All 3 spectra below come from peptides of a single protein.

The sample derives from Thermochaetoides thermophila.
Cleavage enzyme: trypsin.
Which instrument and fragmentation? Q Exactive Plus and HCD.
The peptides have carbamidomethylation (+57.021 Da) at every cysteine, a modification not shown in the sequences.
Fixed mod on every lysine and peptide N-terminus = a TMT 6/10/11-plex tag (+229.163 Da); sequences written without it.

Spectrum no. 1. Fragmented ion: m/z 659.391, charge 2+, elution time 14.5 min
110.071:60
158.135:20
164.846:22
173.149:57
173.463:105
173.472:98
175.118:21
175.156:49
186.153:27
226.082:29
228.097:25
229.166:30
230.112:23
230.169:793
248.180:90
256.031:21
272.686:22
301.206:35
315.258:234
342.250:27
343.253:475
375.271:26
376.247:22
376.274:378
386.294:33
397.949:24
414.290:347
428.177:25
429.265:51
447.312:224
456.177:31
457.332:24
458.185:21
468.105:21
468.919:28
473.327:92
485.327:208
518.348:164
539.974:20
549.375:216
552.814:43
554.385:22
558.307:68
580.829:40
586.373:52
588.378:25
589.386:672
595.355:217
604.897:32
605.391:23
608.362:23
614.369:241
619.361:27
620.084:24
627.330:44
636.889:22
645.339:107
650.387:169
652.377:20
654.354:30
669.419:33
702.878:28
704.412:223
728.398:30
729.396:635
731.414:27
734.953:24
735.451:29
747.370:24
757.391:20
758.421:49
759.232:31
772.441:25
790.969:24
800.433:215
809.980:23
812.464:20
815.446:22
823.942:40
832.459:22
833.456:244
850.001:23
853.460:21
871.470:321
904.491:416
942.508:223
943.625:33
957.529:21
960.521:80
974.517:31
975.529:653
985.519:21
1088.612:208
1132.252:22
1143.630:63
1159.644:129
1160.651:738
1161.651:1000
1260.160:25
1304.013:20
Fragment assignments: 376.274 [y1 +K] | 447.312 [y2 +A] | 518.348 [y3 +A] | 589.386 [y4 +A] | 704.412 [y5 +D] | 833.456 [y6 +E] | 904.491 [y7 +A] | 975.529 [y8 +A] | 343.253 [b1 +L] | 414.290 [b2 +A] | 485.327 [b3 +A] | 614.369 [b4 +E] | 729.396 [b5 +D] | 800.433 [b6 +A] | 871.470 [b7 +A] | 942.508 [b8 +A] | 815.446 [y6-H2O] | 853.460 [b7-H2O] | 315.258 [a1] | 386.294 [a2] | 457.332 [a3] | 586.373 [a4] | 772.441 [a6] | 650.387 [prec-H2O^2+] | 230.169 [cleaved tag]
Assignment: LAAEDAAAK (0.99)

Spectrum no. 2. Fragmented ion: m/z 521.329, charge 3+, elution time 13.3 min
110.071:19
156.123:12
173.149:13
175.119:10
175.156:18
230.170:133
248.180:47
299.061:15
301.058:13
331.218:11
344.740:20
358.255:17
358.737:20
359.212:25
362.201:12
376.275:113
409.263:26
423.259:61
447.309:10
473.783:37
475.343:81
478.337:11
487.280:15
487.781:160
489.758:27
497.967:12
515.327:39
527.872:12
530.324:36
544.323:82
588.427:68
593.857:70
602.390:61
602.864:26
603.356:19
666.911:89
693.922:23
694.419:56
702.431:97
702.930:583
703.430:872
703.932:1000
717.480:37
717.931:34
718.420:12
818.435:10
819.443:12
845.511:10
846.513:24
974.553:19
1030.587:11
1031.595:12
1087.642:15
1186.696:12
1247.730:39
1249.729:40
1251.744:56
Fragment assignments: 376.275 [y1 +K] | 475.343 [y2 +V] | 588.427 [y3 +I] | 846.513 [y5 +EE] | 602.390 [y6^2+ +K] | 359.212 [b1 +E] | 358.737 [b2^2+ +K] | 845.511 [b3 +E] | 423.259 [b3^2+] | 974.553 [b4 +E] | 487.781 [b4^2+] | 1087.642 [b5 +I] | 544.323 [b5^2+] | 1186.696 [b6 +V] | 593.857 [b6^2+] | 331.218 [a1] | 515.327 [prec-H2O^3+] | 230.170 [cleaved tag]
Assignment: EKEEIVK (0.99)

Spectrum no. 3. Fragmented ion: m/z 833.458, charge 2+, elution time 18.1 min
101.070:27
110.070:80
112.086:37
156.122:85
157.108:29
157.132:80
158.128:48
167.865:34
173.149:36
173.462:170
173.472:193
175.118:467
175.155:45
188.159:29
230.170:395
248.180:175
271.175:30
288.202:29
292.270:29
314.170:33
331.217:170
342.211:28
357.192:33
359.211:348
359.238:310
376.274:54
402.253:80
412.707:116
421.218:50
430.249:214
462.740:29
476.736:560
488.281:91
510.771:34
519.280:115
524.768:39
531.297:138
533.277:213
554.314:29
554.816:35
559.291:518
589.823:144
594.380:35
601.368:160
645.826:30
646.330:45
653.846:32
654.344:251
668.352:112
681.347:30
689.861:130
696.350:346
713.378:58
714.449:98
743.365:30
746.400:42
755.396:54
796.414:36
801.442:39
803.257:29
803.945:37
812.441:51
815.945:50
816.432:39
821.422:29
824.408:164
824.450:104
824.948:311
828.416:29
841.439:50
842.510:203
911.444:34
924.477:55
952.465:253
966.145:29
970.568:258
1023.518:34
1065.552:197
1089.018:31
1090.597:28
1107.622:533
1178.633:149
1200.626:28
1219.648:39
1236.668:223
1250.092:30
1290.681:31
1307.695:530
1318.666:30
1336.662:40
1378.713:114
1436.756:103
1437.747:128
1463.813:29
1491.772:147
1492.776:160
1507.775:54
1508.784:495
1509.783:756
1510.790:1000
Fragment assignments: 175.118 [y1 +R] | 288.202 [y2 +L] | 359.238 [y3 +A] | 488.281 [y4 +E] | 601.368 [y5 +L] | 714.449 [y6 +I] | 842.510 [y7 +Q] | 970.568 [y8 +Q] | 1107.622 [y9 +H] | 554.314 [y9^2+] | 1236.668 [y10 +E] | 359.211 [b1 +E] | 430.249 [b2 +A] | 559.291 [b3 +E] | 696.350 [b4 +H] | 824.408 [b5 +Q] | 952.465 [b6 +Q] | 476.736 [b6^2+] | 1065.552 [b7 +I] | 533.277 [b7^2+] | 1178.633 [b8 +L] | 589.823 [b8^2+] | 654.344 [b9^2+ +E] | 1378.713 [b10 +A] | 689.861 [b10^2+] | 746.400 [b11^2+ +L] | 157.108 [y1-H2O] | 271.175 [y2-NH3] | 342.211 [y3-NH3] | 1090.597 [y9-NH3] | 1219.648 [y10-NH3] | 1290.681 [y11-NH3] | 524.768 [b7-NH3^2+] | 645.826 [b9-NH3^2+] | 681.347 [b10-NH3^2+] | 331.217 [a1] | 402.253 [a2] | 531.297 [a3] | 668.352 [a4] | 796.414 [a5] | 924.477 [a6] | 824.450 [prec-H2O^2+] | 824.948 [prec-NH3^2+] | 314.170 [internal LEA] | 101.070 [Imm-Q] | 110.070 [Imm-H] | 112.086 [Imm-R-NH3] | 230.170 [cleaved tag] | 554.816 [y9^2+ iso1] | 646.330 [b9-NH3^2+ iso1]
Assignment: EAEHQQILEALR (0.99)

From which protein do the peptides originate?
Uncharacterized protein (CTHT_0043130, G0SAQ6, Chaetomium thermophilum).

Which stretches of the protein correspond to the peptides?
LAAEDAAAK (561-569), EKEEIVK (711-717), EAEHQQILEALR (737-748).

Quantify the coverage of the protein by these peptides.
The covered part amounts to 28 of 1294 residues (2%).